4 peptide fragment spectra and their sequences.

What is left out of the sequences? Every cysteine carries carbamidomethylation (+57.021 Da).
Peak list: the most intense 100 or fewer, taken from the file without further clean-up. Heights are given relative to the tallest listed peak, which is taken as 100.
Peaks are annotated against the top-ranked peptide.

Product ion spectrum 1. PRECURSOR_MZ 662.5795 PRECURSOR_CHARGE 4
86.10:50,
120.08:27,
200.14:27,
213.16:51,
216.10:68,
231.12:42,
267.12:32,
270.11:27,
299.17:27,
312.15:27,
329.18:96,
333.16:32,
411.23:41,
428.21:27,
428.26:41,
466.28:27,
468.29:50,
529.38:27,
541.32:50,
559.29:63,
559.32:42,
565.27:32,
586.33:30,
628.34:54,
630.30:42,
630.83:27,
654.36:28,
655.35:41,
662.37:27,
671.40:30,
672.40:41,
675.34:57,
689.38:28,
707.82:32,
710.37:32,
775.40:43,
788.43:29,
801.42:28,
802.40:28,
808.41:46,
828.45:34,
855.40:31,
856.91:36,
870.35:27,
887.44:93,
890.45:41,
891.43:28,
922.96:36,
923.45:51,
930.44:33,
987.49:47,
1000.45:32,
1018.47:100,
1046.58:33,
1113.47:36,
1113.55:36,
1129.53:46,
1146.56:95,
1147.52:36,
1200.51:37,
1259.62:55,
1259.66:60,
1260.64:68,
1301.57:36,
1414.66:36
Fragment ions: 1113.47 is y9+, 1200.51 is y10+, 1301.57 is y11+, 1414.66 is y12+, 707.82 is y12++, 856.91 is y15++, 930.44 is y16++, 675.34 is b6+, 788.43 is b7+, 267.12 is a2+, 86.10 is imm(L/I), 120.08 is imm(F)
Leading candidate: MYVPALIFGQLLTSSNYDDDEKK [good]

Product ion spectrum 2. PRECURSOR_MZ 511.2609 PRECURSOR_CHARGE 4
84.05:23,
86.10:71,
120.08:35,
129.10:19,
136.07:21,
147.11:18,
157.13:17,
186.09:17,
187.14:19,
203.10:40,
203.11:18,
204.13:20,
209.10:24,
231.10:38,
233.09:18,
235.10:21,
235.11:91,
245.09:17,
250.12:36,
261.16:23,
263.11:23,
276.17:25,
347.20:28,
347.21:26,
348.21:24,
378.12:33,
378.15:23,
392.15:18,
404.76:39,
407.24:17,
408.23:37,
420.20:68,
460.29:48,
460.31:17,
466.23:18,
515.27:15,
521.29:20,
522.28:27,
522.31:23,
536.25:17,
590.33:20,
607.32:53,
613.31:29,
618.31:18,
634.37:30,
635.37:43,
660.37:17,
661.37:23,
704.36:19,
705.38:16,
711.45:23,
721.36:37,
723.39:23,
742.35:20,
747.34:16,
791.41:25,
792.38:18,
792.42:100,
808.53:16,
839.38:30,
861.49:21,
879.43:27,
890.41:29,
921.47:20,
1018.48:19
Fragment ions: 276.17 is y2+, 347.21 is y3+, 460.29 is y4+, 660.37 is y6+, 890.41 is y8+, 1018.48 is y9+, 209.10 is b2+, 407.24 is b4+, 521.29 is b5+, 634.37 is b6+, 861.49 is b8+, 84.05 is imm(E-H2O), 86.10 is imm(L/I), 136.07 is imm(Y)
Leading candidate: HAVVNLINYQDDAELATR [firm]

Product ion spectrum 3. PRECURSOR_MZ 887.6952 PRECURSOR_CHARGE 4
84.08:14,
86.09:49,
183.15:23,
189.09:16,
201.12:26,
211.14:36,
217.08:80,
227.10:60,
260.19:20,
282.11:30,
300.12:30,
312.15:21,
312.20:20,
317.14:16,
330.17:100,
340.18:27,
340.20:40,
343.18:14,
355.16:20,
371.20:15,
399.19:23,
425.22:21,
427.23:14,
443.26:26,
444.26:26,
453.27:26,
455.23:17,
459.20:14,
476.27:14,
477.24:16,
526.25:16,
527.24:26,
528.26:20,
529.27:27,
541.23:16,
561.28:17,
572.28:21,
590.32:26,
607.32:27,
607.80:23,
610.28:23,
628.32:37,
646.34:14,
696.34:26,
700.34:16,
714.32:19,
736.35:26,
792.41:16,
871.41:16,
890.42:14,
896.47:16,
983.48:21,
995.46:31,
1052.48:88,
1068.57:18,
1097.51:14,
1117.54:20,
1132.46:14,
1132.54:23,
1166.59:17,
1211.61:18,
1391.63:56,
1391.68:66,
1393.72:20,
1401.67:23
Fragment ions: 260.19 is y2+, 476.27 is y4+, 607.32 is y5+, 736.35 is y6+, 995.46 is y8+, 1052.48 is y9+, 1391.63 is y12+, 696.34 is y12++, 217.08 is b2+, 330.17 is b3+, 443.26 is b4+, 590.32 is b5+, 871.41 is b8-H2O+, 189.09 is a2+, 453.27 is internal-PLEL, 86.09 is imm(L/I)
Leading candidate: SELLFPSDVQTLSTGEPLELPELGCVEMTDLK [good]

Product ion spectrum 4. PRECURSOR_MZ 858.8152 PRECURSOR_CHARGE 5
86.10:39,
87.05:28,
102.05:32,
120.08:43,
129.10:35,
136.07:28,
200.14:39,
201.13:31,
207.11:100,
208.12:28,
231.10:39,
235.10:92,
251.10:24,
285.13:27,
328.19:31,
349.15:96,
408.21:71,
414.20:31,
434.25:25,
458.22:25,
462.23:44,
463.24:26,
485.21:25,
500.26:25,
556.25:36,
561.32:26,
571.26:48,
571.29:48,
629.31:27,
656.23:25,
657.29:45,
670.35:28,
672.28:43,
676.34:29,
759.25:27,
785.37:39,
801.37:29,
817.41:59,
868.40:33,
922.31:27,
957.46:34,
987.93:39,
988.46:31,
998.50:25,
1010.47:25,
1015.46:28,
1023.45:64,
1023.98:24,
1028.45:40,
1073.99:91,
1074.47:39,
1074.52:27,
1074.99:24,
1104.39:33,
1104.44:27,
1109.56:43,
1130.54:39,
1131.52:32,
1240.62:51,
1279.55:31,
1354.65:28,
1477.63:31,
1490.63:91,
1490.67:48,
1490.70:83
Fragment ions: 408.21 is y4+, 670.35 is y6+, 817.41 is y7+, 1279.55 is y11+, 1490.67 is y13+, 987.93 is y17++, 1023.45 is y18++, 1073.99 is y19++, 235.10 is b2+, 349.15 is b3+, 462.23 is b4+, 676.34 is b6+, 1240.62 is b33+++, 129.10 is y1-H2O+, 1015.46 is y9-NH3+, 957.46 is b17-H2O++, 328.19 is internal-IVD, 485.21 is internal-AEFH, 86.10 is imm(L/I), 102.05 is imm(E), 120.08 is imm(F), 463.24 is b4+ iso1
Leading candidate: SFNIVDIKPANMEELTEVITAAEFHPNSCNTFVYSSSK [good]

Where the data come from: Taxon: Homo sapiens. Tryptic peptides from 4 µg cell lysate, injected onto 2 m monolithic silica C18 capillary column (100 µm i.d.), 8 h gradient at 500 nL/min, TripleTOF 5600. The protease used was trypsin. For these measurements the instrument was TripleTOF 5600.